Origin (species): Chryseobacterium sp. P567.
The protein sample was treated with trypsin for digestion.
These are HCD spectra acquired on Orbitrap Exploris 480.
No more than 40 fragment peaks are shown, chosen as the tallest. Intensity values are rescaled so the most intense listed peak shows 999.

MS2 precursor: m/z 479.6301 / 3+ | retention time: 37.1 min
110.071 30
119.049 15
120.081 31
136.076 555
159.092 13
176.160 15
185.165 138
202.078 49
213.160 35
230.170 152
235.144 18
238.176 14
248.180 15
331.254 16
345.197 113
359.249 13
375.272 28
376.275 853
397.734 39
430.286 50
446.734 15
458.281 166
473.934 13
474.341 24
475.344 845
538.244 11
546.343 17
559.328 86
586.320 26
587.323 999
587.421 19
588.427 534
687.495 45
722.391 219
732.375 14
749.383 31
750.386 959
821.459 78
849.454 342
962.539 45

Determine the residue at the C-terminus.
Lysine, K.

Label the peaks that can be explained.
376.275 is y1 | 475.344 is y2 | 238.176 is y2^2 | 588.427 is y3 | 687.495 is y4 | 345.197 is b1 | 458.281 is b2 | 587.323 is b3 | 750.386 is b4 | 849.454 is b5 | 962.539 is b6 | 359.249 is y1-NH3 | 732.375 is b4-H2O | 430.286 is a2 | 559.328 is a3 | 722.391 is a4 | 821.459 is a5 | 185.165 is internal-VL-CO | 213.160 is internal-VL | 136.076 is imm Y | 230.170 is intact tag

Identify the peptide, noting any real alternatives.
[TMT6plex]-DIEYVLVK[TMT6plex]
Probability correct: 99%

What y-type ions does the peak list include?
y1, y2, y3 and y4.

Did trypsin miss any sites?
Count: 0.

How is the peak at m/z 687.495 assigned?
Assignment for m/z 687.495: y4, i.e. the last 4 residues (VLVK), charge 1+.